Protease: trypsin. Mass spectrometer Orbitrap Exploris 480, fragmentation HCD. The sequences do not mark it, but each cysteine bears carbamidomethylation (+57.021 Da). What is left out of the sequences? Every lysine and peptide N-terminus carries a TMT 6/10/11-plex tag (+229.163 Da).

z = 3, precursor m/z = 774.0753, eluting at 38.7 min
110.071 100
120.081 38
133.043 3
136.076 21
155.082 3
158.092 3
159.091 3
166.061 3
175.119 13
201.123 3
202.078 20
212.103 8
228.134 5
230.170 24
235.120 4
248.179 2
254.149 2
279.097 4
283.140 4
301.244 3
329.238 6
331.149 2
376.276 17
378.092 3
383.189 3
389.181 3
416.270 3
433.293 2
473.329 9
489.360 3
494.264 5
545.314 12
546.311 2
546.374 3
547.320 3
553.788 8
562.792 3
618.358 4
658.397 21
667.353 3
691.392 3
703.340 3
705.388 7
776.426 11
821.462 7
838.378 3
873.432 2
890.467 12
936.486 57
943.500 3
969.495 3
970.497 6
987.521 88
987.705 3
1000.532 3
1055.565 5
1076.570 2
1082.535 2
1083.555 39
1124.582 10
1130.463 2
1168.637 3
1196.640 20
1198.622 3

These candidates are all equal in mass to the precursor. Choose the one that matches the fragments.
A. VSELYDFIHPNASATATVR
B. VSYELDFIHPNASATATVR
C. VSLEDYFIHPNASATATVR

Answer: A
Matches (b and y ions) = 19 for A, 17 for B and 17 for C.

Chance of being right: 99%
Peak annotations: 110.071 is immonium H, 987.521 is y10, 936.486 is b6, 1083.555 is b7, 120.081 is immonium F, 230.170 is intact tag, 136.076 is immonium Y, 658.397 is b4, 1196.640 is b8, 175.119 is y1, 545.314 is b3, 890.467 is y9, 776.426 is y8, 1124.582 is y11, 553.788 is y11-H2O²⁺, 212.103 is internal PN, 705.388 is y7, 821.462 is b5, 329.238 is b1, 970.497 is y10-NH3, 1055.565 is a7, 494.264 is y10²⁺, 279.097 is internal YD, 618.358 is y6, 235.120 is internal HP, 283.140 is internal PNA, 547.320 is y5, 667.353 is b9²⁺, 562.792 is y11²⁺, 301.244 is a1, 1168.637 is a8, 416.270 is b2, 201.123 is internal TV, 158.092 is y1-NH3